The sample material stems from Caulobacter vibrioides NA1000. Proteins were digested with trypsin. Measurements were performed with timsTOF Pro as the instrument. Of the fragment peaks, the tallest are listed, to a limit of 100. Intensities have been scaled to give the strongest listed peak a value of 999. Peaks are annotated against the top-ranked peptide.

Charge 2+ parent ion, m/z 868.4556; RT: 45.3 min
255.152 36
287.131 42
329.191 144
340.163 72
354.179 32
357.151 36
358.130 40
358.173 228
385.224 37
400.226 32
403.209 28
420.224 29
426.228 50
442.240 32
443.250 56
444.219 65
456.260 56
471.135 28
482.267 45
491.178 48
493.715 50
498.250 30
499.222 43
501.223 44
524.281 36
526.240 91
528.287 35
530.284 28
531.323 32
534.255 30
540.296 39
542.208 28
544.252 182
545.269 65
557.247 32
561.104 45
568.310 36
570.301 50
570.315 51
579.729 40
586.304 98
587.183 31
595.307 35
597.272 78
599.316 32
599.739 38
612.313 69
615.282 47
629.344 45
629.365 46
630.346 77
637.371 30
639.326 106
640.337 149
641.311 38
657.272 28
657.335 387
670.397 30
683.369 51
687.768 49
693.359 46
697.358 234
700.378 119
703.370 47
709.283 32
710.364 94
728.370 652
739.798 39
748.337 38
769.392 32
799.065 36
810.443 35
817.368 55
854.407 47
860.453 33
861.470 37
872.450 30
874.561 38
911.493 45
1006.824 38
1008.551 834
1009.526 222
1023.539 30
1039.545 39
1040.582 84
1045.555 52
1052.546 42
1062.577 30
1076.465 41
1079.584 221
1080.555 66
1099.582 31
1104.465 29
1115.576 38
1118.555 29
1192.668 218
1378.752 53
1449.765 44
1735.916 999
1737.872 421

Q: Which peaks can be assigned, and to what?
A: y3 329.19; y4 444.22; y6 640.34; y7 697.36; y8 810.44; y9 911.49; y9 2+ 456.26; y10 1008.55; y11 1079.58; y11 2+ 540.30; y12 1192.67; y13 1378.75; y14 1449.77; b4 287.13; b5 358.17; b6 544.25; b7 657.34; b8 728.37; b11 1039.55; y11-NH3 1062.58; b5-H2O 340.16; b6-H2O 526.24; b7-H2O 639.33; b8-H2O 710.36; a7 629.34; a8 700.38; parent 1735.92

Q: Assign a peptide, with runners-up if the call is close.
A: SAGAAWLAPTLGPVDPGR
Assignment confidence: 99%